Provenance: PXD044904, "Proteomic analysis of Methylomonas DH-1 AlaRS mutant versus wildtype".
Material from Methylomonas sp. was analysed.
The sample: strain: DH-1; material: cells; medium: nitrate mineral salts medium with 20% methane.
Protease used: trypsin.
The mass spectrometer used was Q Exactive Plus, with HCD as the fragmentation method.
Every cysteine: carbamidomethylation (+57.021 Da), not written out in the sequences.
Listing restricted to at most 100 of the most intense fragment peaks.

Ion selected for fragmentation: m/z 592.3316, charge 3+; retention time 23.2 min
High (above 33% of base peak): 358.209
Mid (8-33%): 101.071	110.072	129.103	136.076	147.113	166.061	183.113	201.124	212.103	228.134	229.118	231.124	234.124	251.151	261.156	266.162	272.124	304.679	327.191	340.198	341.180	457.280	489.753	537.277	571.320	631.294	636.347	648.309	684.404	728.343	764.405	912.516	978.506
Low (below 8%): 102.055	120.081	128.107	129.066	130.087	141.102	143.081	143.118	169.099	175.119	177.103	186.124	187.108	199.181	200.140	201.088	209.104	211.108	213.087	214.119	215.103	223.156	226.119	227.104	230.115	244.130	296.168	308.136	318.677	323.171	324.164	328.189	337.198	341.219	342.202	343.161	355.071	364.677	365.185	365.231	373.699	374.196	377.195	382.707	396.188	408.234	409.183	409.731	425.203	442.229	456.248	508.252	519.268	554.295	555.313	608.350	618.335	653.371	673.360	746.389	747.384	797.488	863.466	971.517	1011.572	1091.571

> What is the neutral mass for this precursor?
A neutral mass of 1773.973 Da follows from (m/z − 1.00728) × 3.

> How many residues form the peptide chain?
It contains 16 residues.

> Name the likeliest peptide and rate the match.
KHAAEVQVDLINVPNK
Probability correct: 99%
Could also be: nothing close

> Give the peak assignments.
101.071 Imm-Q
102.055 Imm-E
110.072 Imm-H
129.103 y1-H2O
130.087 y1-NH3
143.081 int AA
147.113 y1
186.124 int NV-CO
187.108 int VD-CO
200.140 int VQ-CO
201.088 int AE
201.124 int EV-CO
209.104 int HA
211.108 int EV-H2O
212.103 int PN
214.119 int NV
215.103 int VD
228.134 int VQ
229.118 int EV
244.130 y2-NH3
261.156 y2
266.162 b2
272.124 int AAE
318.677 b6²⁺
328.189 int VDL
337.198 b3
340.198 y3-H2O
341.180 y3-NH3
341.219 int LIN
342.202 int DLI
343.161 int QVD
358.209 y3
373.699 b7-H2O²⁺
374.196 b7-NH3²⁺
382.707 b7²⁺
408.234 b4
409.183 int HAAE
442.229 int VQVD
456.248 int EVQV
457.280 y4
489.753 b9²⁺
519.268 b5-H2O
537.277 b5
554.295 y5-NH3
571.320 y5
608.350 a6
618.335 b6-H2O
636.347 b6
684.404 y6
746.389 b7-H2O
747.384 b7-NH3
764.405 b7
797.488 y7
863.466 b8
912.516 y8
978.506 b9
1011.572 y9

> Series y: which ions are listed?
y1, y2, y3, y4, y5, y6, y7, y8 and y9.

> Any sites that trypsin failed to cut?
Number missed: 1, directly after K1.

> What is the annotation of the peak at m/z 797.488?
The peak at m/z 797.488 is assigned to y7, which represents the last 7 residues (LINVPNK), charge 1+.

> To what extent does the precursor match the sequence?
The theoretical value, m/z 592.3319, yields a relative error of -0.4 ppm.